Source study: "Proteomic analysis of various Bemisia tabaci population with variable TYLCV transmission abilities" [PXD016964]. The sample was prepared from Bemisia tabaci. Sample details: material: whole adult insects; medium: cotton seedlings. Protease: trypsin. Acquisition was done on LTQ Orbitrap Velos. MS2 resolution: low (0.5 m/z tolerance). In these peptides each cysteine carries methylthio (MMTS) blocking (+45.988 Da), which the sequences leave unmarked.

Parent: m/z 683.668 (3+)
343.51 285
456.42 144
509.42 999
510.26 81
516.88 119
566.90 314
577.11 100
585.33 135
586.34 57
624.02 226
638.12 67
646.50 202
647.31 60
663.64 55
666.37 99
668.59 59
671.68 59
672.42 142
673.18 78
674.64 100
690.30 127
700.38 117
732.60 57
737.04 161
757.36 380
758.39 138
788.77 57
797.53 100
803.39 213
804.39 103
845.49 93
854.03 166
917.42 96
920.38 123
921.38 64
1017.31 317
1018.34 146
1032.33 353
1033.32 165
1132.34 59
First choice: DGKEFLLNDPYGDELPAR
Reliability: 0.99
Formula: C91H137N23O31; Bond coverage: 11 of 17
Peak labels: {"456.42": "y4", "509.42": "y9²⁺", "516.88": "b9²⁺", "566.90": "y10²⁺", "577.11": "b5", "585.33": "y5", "586.34": "y5 M+1", "624.02": "y11²⁺", "666.37": "b12-H2O²⁺", "690.30": "b6", "700.38": "y6", "732.60": "b13²⁺", "737.04": "y13²⁺", "757.36": "y7", "758.39": "y7 M+1", "797.53": "b14²⁺", "803.39": "b7", "804.39": "b7 M+1", "854.03": "b15²⁺", "917.42": "b8", "920.38": "y8", "921.38": "y8 M+1", "1017.31": "y9", "1018.34": "y9 M+1", "1032.33": "b9", "1033.32": "b9 M+1", "1132.34": "y10"}